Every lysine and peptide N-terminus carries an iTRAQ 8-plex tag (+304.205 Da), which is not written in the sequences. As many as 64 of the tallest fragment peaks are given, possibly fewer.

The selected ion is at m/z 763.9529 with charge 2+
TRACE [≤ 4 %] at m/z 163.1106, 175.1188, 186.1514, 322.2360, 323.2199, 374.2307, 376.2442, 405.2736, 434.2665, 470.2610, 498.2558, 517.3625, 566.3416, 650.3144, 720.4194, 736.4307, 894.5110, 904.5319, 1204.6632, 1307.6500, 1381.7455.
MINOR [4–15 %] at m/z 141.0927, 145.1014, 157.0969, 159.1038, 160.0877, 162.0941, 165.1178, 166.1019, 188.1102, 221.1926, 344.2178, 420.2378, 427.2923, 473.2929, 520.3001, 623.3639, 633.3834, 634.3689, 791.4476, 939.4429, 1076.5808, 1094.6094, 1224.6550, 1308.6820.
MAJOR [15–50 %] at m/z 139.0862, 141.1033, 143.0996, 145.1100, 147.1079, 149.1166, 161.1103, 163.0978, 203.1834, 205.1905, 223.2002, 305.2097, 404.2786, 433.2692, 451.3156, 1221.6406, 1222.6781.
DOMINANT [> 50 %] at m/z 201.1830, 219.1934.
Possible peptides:
1. QSLSALGDK 99%
Calculated mass: 1525.8925 Da; Explained intensity: 18%; Backbone bonds with an ion: 8 of 8; Protein's organism: Acanthochromis polyacanthus; Neutral mass: 1525.891 Da; Residues the ladder does not order: none
Ions assigned: 451.3156 y1; 433.2692 b1; 305.2097 whole tag; 623.3639 y3; 1076.5808 b8; 520.3001 b2; 791.4476 b5; 633.3834 b3; 720.4194 b4; 904.5319 b6; 894.5110 y6; 405.2736 a1; 566.3416 y2

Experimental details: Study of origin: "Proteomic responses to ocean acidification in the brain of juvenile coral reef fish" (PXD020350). This sample is of Acanthochromis polyacanthus origin. Sample conditions: material: whole brain; time: juvenile, 5 weeks old; extract: protein, tryptic peptides, SCX fractionated; mixed channels: control and elevated CO2 (short-term, long-term, inter-generational) for sensitive and tolerant parental phenotypes. The protein sample was treated with trypsin for digestion. Acquisition instrument: Q Exactive HF.